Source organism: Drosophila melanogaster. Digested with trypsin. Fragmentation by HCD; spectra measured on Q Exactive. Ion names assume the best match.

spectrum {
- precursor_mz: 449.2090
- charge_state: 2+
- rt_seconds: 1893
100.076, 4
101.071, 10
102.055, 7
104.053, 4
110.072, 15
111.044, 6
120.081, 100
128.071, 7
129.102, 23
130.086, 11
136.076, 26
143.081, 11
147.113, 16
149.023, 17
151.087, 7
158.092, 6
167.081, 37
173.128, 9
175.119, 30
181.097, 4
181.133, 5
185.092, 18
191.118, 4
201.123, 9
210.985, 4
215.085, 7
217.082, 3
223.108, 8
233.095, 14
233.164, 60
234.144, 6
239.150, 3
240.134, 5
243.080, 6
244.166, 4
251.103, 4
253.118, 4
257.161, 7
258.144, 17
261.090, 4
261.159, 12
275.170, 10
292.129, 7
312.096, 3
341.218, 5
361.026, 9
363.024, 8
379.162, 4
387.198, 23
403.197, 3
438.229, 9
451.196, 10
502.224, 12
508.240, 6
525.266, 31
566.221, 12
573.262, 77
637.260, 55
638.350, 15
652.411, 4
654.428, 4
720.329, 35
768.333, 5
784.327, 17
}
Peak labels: 102.055 (immonium E) | 104.053 (immonium M) | 120.081 (immonium F) | 158.092 (y_1-NH3) | 175.119 (y_1) | 233.164 (a_2) | 261.159 (b_2) | 387.198 (y_3-CH4SO) | 451.196 (y_3) | 502.224 (y_4-CH4SO) | 566.221 (y_4) | 573.262 (y_5-CH4SO) | 637.260 (y_5) | 720.329 (y_6-CH4SO) | 784.327 (y_6)
Call: LFADM[Oxidation]ER [99%]
Formula: C38H60N10O13S | Monoisotopic mass: 896.4062 Da | Intensity explained: 50% | Backbone bonds with an ion: 5 of 6 | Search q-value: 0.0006 | Protein: LD07883p (Dmel\CG10375, Q9VCH9) | Taxon: Drosophila melanogaster | Stretches of unproven order: M5-E6